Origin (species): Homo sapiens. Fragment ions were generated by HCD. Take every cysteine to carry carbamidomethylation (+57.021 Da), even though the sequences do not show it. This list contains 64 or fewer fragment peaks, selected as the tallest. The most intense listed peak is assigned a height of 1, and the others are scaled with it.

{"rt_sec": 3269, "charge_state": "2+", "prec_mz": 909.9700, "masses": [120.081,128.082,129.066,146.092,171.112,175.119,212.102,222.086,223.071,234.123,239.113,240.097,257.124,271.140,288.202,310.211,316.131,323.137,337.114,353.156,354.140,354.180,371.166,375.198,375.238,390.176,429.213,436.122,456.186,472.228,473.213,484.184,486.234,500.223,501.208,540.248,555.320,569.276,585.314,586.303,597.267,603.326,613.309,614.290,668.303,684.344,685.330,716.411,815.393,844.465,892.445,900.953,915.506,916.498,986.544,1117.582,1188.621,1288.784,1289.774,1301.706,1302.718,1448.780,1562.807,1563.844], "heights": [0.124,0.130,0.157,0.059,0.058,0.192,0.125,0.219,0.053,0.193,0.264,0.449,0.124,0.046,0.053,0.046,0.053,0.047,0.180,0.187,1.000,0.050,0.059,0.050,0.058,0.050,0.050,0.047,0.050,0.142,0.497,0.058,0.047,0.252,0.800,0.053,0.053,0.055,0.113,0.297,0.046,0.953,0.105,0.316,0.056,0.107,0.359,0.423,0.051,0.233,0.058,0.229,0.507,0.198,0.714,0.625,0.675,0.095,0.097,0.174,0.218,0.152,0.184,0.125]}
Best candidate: QQNFLAMAAQLPMSIR - 99%
PTMs: none
Elemental formula: C79H131N23O22S2
Error: -1.4 ppm
Bonds covered: 13 of 15
Protein match: AT-rich interactive domain-containing protein 3A (ARID3A, Q99856)
Protein positions: 479-494
Fragment annotation: [(120.081, "imm(F)"), (175.119, "y1"), (239.113, "b2-H2O"), (240.097, "b2-NH3"), (257.124, "b2"), (271.140, "internal AAQ"), (288.202, "y2"), (316.131, "internal PMS"), (353.156, "b3-H2O"), (354.140, "b3-NH3"), (371.166, "b3"), (375.238, "y3"), (390.176, "internal QNF"), (429.213, "internal LPMS"), (500.223, "b4-H2O"), (501.208, "b4-NH3"), (585.314, "y5-H2O"), (586.303, "y5-NH3"), (603.326, "y5"), (613.309, "b5-H2O"), (614.290, "b5-NH3"), (684.344, "b6-H2O"), (685.330, "b6-NH3"), (716.411, "y6"), (844.465, "y7"), (915.506, "y8"), (986.544, "y9"), (1117.582, "y10"), (1188.621, "y11"), (1301.706, "y12"), (1302.718, "y12 isotope"), (1448.780, "y13"), (1562.807, "y14")]